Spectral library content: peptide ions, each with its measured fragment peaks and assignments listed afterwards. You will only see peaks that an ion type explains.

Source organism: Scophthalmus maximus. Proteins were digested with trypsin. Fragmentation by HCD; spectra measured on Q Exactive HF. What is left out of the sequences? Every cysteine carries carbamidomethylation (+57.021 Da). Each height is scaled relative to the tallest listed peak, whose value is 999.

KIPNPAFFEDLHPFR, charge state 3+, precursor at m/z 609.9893
> 110.071 (184) imm. H
> 120.081 (999) imm. F
> 175.120 (183) y1+
> 419.241 (309) y3+
> 556.300 (105) y4+
> 603.988 (73) parent-H2O+++
> 604.309 (142) y9++
> 688.341 (435) y11++
> 793.897 (139) y13++
> 794.399 (179) y13++ isotope
> 913.463 (86) y7+
> 1060.525 (120) y8+
> 1207.599 (105) y9+
> 1375.694 (102) y11+
Match confidence: 99%

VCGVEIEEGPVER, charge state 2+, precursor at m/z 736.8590
> 175.120 (254) y1+
> 232.111 (162) a2+
> 260.106 (476) b2+
> 317.128 (569) b3+
> 388.201 (285) a4+
> 416.198 (136) b4+
> 446.170 (198) int CGVE
> 545.240 (118) b5+
> 557.306 (323) y5+
> 686.344 (243) y6+
> 727.851 (450) parent-H2O++
> 815.389 (640) y7+
> 928.472 (573) y8+
> 1039.515 (143) y9-H2O+
> 1057.517 (999) y9+
> 1156.577 (175) y10+
> 1213.608 (957) y11+
Match confidence: 99%

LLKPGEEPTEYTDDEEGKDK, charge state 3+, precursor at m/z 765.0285
> 129.102 (999) y1-H2O+
> 136.076 (151) imm. Y
> 147.113 (35) y1+
> 199.181 (170) a2+
> 227.176 (73) b2+
> 242.186 (92) int LK
> 259.092 (17) int EE
> 262.138 (30) y2+
> 284.124 (38) int PGE
> 355.267 (18) b3+
> 410.688 (28) y7++
> 413.167 (154) int PGEE
> 447.255 (65) y4+
> 510.215 (15) y9-NH3++
> 518.722 (52) y9++
> 547.787 (15) b10++
> 576.299 (41) y5+
> 600.258 (62) y10++
> 689.639 (131) y18+++
> 705.342 (57) y6+
> 754.821 (21) y13-H2O++
> 759.016 (24) parent-H2O+++
> 767.429 (77) b7+
> 819.838 (21) y14-NH3++
> 820.368 (87) y7+
> 921.377 (23) y16++
> 935.396 (146) y8+
> 947.510 (18) b9-H2O+
> 960.900 (117) y17-H2O++
> 965.522 (31) b9+
> 969.908 (689) y17++
> 1018.423 (22) y9-H2O+
> 1024.949 (17) y18-H2O++
> 1033.956 (101) y18++
> 1036.445 (223) y9+
> 1094.573 (82) b10+
> 1199.507 (137) y10+
> 1257.624 (17) b11+
> 1310.525 (17) y11-H2O+
> 1328.534 (46) y11+
> 1429.585 (30) y12+
> 1508.642 (15) y13-H2O+
> 1526.649 (105) y13+
Match confidence: 99%

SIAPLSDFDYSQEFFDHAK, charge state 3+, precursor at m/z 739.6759
> 110.071 (183) imm. H
> 120.081 (337) imm. F
> 129.102 (78) y1-H2O+
> 136.076 (305) imm. Y
> 141.102 (110) int AP-CO
> 147.113 (86) y1+
> 169.097 (106) int AP
> 173.128 (999) a2+
> 183.149 (253) int PL-CO
> 201.123 (748) b2+
> 211.144 (130) int PL
> 218.150 (56) y2+
> 272.160 (179) b3+
> 298.176 (71) int PLS
> 355.207 (154) y3+
> 413.202 (82) int PLSD
> 465.161 (50) int SDFD
> 470.239 (88) y4+
> 617.305 (142) y5+
> 649.289 (190) y16+++
> 675.297 (213) int PLSDFD
> 764.373 (217) y6+
> 868.371 (257) y14++
> 893.420 (154) y7+
> 924.915 (107) y15++
> 925.408 (145) y15++ isotope
> 964.431 (59) y16-H2O++
> 973.429 (377) y16++
> 1004.450 (70) y8-NH3+
> 1008.953 (248) y17++
> 1021.477 (92) y8+
> 1108.516 (200) y9+
> 1271.568 (115) y10+
> 1386.579 (80) y11+
> 1533.656 (62) y12+
> 1735.711 (80) y14+
Match confidence: 99%